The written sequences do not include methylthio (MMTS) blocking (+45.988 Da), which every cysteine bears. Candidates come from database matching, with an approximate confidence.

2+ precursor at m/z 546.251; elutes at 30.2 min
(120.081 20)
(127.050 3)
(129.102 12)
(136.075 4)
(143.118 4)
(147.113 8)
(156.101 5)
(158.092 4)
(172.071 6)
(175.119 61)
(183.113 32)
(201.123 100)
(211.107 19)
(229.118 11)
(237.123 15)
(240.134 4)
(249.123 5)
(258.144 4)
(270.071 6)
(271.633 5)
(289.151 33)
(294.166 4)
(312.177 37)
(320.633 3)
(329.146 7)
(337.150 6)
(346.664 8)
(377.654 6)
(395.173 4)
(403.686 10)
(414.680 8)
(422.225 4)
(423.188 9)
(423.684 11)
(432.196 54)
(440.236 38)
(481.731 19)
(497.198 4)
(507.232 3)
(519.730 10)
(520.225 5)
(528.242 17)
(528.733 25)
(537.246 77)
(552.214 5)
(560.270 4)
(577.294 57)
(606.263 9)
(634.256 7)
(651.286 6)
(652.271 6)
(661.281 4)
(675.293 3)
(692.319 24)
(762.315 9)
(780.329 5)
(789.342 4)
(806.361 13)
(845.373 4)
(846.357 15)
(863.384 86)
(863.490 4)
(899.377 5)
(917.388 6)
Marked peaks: y1 +R at 175.119 | y2 +H at 312.177 | y3 +Q at 440.236 | y4 +H at 577.294 | y4^2+ at 289.151 | y5 +D at 692.319 | y5^2+ at 346.664 | y6 +N at 806.361 | y6^2+ at 403.686 | y7 +G at 863.384 | y7^2+ at 432.196 | y8^2+ +V at 481.731 | b2 +EV at 229.118 | b6 at 652.271 | b7 +Q at 780.329 | b8 +H at 917.388 | y1-17 at 158.092 | y2-18 at 294.166 | y3-18 at 422.225 | y4-17 at 560.270 | y5-17 at 675.293 | y6-17 at 789.342 | y6-17^2+ at 395.173 | y7-18 at 845.373 | y7-17 at 846.357 | y7-18^2+ at 423.188 | y7-17^2+ at 423.684 | b2-18 at 211.107 | b5-18 at 497.198 | b6-18 at 634.256 | b7-18 at 762.315 | b8-18 at 899.377 | a2 at 201.123 | a3 at 258.144 | parent-18^2+ at 537.246 | internal-GN at 172.071
Rank 1: EVGNDHQHR
Probability correct: 0.99
Modified residues: none
Elemental formula: C43H66N18O16
Calculated mass: 1090.4904 Da
Intensity explained: 76%
Precursor neutral mass: 1090.487 Da
Cleavage: one end was not made by the enzyme
Residues whose order the peaks leave open: none

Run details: The sample was prepared from Marchantia polymorpha. Enzyme: trypsin. Tandem mass spectra were obtained on Orbitrap Exploris 480 by means of HCD fragmentation.